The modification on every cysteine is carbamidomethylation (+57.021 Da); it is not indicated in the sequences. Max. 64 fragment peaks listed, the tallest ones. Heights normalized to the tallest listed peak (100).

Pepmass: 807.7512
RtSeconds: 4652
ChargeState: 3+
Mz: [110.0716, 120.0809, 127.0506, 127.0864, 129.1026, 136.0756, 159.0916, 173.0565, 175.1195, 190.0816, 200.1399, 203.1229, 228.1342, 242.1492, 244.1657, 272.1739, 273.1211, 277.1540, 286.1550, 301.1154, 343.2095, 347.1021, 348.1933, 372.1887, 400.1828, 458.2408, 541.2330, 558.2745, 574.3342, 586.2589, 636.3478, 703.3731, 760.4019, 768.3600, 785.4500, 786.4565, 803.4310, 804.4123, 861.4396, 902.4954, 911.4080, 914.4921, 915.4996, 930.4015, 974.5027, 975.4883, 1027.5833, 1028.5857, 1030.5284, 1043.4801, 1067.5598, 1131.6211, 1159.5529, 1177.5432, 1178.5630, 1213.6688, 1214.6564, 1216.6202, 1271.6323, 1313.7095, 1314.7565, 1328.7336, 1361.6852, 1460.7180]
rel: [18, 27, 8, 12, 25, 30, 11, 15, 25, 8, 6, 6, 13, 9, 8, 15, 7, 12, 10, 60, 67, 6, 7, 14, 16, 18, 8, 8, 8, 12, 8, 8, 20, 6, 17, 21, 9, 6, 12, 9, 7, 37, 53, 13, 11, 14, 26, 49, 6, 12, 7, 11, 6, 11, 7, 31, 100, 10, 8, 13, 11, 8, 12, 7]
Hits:
- IQDSPVAHLVAIDSNTGEVTAQR | 99%
Modifications: none | Molecular formula: C102H169N31O37 | Theoretical neutral mass: 2420.2296 Da | Bond coverage: 11 of 22 | Protein: Protocadherin-12 (PCDH12, Q9NPG4) | Location: 499-521 | Precursor neutral mass: 2420.232 Da
Fragment annotation: 110.07 Imm-H | 175.12 y1 | 242.15 b2 | 286.16 y2-NH3 | 372.19 y7-NH3²⁺ | 458.24 y4-NH3 | 574.33 y5 | 703.37 y6 | 760.40 y7 | 861.44 y8 | 975.49 y9 | 1131.62 b11 | 1159.55 y11-H2O | 1177.54 y11 | 1361.69 y13 | 1460.72 y14

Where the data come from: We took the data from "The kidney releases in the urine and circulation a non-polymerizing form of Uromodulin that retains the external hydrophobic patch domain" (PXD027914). This one is from Homo sapiens. Sample details: material: urine; method: Orbitrap Exploris 480, FAIMS 3 compensation voltages, 180 min gradient. The proteins had been digested by trypsin. Fragmentation by HCD.